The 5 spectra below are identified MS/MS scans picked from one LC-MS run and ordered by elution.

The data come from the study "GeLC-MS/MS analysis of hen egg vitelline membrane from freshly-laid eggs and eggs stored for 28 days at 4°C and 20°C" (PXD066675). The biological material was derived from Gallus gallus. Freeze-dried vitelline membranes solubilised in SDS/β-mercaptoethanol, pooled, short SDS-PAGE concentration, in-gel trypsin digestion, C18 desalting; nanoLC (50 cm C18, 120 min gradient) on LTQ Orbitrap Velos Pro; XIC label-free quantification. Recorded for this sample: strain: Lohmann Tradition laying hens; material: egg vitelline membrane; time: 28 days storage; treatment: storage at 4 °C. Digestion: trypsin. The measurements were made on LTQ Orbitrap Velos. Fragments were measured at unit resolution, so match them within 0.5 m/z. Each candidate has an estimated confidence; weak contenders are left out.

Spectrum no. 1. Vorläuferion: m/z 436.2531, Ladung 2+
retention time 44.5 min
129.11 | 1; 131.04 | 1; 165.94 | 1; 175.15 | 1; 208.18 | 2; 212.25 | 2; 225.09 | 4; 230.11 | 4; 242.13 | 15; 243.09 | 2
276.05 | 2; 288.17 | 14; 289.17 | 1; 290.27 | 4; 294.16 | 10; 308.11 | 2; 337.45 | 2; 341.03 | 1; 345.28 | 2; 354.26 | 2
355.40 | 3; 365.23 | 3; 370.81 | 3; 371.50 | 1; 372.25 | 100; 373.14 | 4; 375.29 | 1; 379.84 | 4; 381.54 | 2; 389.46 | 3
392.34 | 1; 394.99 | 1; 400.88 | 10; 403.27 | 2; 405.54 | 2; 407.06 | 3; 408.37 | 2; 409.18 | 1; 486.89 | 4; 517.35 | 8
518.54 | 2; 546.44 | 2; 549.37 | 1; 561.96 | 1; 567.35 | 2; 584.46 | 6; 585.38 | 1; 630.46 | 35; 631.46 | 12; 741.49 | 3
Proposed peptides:
  LQLNN[+0.9840]LR | 0.98
Bonds covered: 4 of 6
Fragment assignments:
225.09,b2-NH3
242.13,b2
288.17,y2
337.45,b3-H2O
355.40,b3
379.84,y6++
517.35,y4
518.54,y4 isotope
584.46,b5
585.38,b5 isotope
630.46,y5
631.46,y5 isotope
741.49,y6-NH3

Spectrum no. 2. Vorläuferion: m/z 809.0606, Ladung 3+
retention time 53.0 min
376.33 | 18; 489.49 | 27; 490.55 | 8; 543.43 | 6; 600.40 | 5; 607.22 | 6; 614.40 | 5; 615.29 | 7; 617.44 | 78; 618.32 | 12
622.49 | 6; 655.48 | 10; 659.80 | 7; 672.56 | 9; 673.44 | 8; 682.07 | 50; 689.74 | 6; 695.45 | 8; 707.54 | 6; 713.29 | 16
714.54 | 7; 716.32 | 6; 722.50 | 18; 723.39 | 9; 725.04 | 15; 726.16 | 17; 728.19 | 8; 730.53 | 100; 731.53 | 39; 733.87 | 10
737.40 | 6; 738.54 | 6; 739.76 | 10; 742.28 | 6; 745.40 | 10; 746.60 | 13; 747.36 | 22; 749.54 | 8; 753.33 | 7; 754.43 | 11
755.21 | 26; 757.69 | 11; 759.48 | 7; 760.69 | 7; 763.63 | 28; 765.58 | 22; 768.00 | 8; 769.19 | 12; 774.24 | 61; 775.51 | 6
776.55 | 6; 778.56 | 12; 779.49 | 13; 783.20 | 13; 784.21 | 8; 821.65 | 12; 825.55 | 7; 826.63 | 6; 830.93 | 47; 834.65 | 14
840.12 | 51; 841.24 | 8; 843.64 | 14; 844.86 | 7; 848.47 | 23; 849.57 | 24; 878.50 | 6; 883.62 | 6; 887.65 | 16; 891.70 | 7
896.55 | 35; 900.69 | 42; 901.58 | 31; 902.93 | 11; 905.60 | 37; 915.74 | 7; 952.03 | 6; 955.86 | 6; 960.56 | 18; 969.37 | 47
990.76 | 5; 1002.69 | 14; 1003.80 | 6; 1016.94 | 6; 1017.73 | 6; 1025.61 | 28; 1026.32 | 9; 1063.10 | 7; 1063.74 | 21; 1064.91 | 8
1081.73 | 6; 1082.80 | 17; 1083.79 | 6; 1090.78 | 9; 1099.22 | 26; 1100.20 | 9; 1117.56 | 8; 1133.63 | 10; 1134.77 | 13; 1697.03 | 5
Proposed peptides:
  TQATNRNTDGSTDYGILQINSR | 0.99
Bonds covered: 13 of 21; Taxon: Gallus gallus
Fragment assignments:
376.33,y3
489.49,y4
490.55,y4 isotope
600.40,y5-NH3
617.44,y5
618.32,y5 isotope
655.48,b6-NH3
672.56,b6
682.07,b13++
730.53,y6
731.53,y6 isotope
754.43,b14-H2O++
763.63,b14++
783.20,b15-H2O++
825.55,y7-H2O
843.64,y7
848.47,b16++
883.62,y8-NH3
887.65,b8
900.69,y8
901.58,y8 isotope
955.86,y17++
969.37,b18++
1002.69,b9
1003.80,b9 isotope
1025.61,b19++
1063.10,y19++
1063.74,y9
1064.91,y9 isotope
1082.80,b20++

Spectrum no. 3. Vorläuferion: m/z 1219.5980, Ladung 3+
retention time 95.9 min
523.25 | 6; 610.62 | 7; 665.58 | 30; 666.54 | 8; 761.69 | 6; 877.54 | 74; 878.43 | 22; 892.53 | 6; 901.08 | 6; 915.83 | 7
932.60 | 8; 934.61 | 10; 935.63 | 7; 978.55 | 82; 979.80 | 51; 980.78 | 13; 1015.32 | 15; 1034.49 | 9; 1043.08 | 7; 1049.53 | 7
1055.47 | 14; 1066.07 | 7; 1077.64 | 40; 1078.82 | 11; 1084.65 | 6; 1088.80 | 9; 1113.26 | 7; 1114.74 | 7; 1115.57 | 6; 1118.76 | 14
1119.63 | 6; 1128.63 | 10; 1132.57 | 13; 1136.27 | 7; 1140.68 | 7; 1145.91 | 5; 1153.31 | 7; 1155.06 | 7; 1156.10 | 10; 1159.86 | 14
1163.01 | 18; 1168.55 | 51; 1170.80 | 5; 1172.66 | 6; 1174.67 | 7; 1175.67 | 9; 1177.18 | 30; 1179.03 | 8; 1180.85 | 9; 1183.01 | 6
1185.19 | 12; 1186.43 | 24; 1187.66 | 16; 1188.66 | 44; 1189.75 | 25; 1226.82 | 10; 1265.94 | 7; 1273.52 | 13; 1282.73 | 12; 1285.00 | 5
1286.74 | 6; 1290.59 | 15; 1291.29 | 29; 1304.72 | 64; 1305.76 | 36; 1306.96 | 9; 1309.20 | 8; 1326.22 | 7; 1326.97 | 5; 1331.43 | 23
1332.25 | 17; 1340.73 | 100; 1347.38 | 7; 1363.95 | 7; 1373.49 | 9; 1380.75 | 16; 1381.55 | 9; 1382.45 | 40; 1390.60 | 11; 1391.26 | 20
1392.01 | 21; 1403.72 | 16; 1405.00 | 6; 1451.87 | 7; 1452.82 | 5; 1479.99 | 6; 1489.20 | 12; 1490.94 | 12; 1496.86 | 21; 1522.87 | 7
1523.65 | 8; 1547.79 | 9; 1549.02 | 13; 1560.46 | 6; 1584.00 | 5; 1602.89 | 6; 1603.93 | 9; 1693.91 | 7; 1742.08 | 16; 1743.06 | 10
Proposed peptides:
  HSSLNAAHNTVTFAAGLHEC[+47.9847]GSVVQVTPDTLIYR | 0.85
  anything else | 0.15
Bonds covered: 17 of 33; Taxon: Gallus gallus
Fragment assignments:
665.58,y5
666.54,y5 isotope
877.54,y7
878.43,y7 isotope
932.60,b9
978.55,y8
1055.47,b20++
1077.64,y9
1078.82,y9 isotope
1118.76,b22-H2O++
1132.57,b11
1177.18,b23++
1188.66,y10-NH3
1189.75,y10-NH3 isotope
1226.82,b24++
1286.74,y11-H2O
1290.59,b25++
1304.72,y11
1305.76,y11 isotope
1380.75,b13
1390.60,b27++
1403.72,y12
1451.87,b14
1452.82,b14 isotope
1489.20,y27++
1490.94,y13
1496.86,b29++
1522.87,b15
1603.93,b31++
1742.08,b33++

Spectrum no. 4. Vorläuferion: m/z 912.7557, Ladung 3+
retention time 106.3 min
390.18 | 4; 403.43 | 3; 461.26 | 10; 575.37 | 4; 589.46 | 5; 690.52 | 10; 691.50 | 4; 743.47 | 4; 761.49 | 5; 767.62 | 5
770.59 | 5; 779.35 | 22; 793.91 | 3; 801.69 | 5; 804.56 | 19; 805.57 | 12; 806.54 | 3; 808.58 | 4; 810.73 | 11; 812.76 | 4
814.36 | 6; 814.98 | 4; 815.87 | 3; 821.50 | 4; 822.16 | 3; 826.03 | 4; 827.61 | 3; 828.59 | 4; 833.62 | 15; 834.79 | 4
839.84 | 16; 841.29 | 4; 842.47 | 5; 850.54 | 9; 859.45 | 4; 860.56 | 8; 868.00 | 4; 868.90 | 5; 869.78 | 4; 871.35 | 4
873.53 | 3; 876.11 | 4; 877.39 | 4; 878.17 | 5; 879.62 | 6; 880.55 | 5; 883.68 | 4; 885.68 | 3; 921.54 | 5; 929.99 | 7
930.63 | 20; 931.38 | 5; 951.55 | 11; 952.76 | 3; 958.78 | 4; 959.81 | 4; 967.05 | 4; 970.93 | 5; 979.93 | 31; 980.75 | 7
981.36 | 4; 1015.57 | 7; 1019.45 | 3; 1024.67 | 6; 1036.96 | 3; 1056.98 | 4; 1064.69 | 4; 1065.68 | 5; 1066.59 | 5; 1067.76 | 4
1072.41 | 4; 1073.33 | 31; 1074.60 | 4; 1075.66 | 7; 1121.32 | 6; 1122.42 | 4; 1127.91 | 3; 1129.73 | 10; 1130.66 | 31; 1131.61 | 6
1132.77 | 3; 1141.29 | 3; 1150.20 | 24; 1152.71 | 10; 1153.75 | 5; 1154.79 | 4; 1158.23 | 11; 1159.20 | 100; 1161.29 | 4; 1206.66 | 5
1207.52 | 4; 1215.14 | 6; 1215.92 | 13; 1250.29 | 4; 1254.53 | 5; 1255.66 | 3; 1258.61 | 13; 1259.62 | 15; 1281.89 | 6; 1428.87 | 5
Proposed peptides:
  GYSLGNWVC[+57.0215]AAKFESN[+0.9840]FNTQATNR | 0.85
  anything else | 0.15
Bonds covered: 12 of 23; Taxon: Gallus gallus
Fragment assignments:
461.26,y4
589.46,y5
690.52,y6
691.50,y6 isotope
779.35,y13++
804.56,y7
805.57,y7 isotope
810.73,y21+++
839.84,y22+++
850.54,y15++
860.56,b8-NH3
877.39,b8
930.63,y16++
951.55,y8
979.93,y17++
1073.33,y18++
1129.73,b20-H2O++
1258.61,y22++

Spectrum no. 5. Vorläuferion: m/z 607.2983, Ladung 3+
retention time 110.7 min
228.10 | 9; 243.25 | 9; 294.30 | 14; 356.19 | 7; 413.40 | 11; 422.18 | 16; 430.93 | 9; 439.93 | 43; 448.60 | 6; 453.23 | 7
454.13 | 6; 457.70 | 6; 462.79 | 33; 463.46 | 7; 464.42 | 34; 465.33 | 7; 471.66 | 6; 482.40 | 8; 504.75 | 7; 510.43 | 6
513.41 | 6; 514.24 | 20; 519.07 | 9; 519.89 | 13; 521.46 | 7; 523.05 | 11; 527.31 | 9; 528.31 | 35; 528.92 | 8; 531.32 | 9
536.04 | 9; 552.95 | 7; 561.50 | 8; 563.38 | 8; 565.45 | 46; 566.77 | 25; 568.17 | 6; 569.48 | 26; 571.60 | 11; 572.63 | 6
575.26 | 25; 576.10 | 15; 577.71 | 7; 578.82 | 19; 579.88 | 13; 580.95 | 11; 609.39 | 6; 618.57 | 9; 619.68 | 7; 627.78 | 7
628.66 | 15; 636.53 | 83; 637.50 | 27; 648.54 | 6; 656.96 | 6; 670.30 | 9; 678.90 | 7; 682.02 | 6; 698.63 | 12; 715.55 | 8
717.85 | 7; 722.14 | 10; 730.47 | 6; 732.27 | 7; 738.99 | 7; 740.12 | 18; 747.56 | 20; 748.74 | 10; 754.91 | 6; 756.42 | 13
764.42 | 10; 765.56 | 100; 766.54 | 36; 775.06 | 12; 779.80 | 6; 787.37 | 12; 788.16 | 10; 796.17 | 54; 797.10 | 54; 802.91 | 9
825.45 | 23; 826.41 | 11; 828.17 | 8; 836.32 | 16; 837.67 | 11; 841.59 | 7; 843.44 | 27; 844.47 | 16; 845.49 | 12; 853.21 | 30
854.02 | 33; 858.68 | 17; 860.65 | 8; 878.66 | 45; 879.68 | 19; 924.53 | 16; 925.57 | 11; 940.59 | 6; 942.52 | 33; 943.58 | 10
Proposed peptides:
  LNNNEFSVLEATGIFK with an aluminium ion in place of three protons (+23.958 Da) (unlocalised) | 0.90
Taxon: Gallus gallus
Fragment assignments:
294.30,y2
439.93,y8++
462.79,b8-H2O++
464.42,y4
465.33,y4 isotope
528.31,b9++
565.45,y5
609.39,b5
628.66,b11++
636.53,y6
637.50,y6 isotope
678.90,b12++
740.12,y13++
747.56,y7-H2O
748.74,y7-H2O isotope
756.42,b6
765.56,y7
766.54,y7 isotope
825.45,b7-H2O
837.67,b15++
843.44,b7
844.47,b7 isotope
854.02,y15++
878.66,y8
879.68,y8 isotope
924.53,b8-H2O
925.57,b8-H2O isotope
942.52,b8
943.58,b8 isotope